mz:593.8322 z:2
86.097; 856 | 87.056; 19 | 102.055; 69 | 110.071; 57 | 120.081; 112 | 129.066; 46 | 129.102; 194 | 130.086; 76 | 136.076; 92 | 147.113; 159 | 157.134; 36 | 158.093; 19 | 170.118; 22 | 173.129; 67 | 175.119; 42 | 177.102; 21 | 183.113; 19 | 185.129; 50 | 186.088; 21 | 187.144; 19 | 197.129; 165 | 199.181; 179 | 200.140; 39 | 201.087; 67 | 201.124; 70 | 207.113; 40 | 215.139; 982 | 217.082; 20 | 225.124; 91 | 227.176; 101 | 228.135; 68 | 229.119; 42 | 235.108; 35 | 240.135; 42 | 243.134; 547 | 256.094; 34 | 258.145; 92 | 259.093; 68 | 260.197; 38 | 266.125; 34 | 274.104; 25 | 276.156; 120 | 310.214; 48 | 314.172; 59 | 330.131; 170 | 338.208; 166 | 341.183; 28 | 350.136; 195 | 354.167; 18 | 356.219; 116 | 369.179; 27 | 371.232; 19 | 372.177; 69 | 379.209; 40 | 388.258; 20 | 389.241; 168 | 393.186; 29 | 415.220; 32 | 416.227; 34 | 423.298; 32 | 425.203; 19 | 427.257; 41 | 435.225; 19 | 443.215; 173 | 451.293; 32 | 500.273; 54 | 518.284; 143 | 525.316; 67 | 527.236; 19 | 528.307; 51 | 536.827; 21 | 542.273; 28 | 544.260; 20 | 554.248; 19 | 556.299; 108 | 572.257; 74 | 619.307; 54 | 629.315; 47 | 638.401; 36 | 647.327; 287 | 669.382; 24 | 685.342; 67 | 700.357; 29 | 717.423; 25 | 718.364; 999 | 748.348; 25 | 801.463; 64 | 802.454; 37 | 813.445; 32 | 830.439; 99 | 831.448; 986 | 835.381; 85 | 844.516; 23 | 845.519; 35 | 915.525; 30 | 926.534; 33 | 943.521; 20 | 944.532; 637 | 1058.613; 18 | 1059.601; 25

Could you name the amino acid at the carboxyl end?
Lysine (K)

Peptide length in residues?
Peptide length = 10 residues.

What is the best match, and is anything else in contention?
{"(ac)-SLLIAEEIEK": "99%"}

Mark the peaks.
86.097 imm L/I, 102.055 a1, 129.102 y1-H2O, 130.086 y1-NH3, 147.113 y1, 157.134 internal IA-CO, 185.129 internal IA, 199.181 internal LL-CO, 201.087 internal AE, 215.139 a2, 225.124 b2-H2O, 227.176 internal LL, 243.134 b2, 258.145 y2-H2O, 259.093 internal EE, 276.156 y2, 314.172 internal IAE, 330.131 internal AEE, 338.208 b3-H2O, 354.167 internal EEI-H2O, 356.219 b3, 371.232 y3-H2O, 372.177 internal EEI, 389.241 y3, 416.227 y7²⁺, 427.257 internal LIAE, 443.215 internal IAEE, 451.293 b4-H2O, 500.273 y4-H2O, 518.284 y4, 629.315 y5-H2O, 647.327 y5, 669.382 b6, 700.357 y6-H2O, 718.364 y6, 813.445 y7-H2O, 831.448 y7, 944.532 y8

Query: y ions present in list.
y1, y2, y3, y4, y5, y6, y7 and y8.

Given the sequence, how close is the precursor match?
Error +0.5 ppm vs. calculated m/z 593.8319.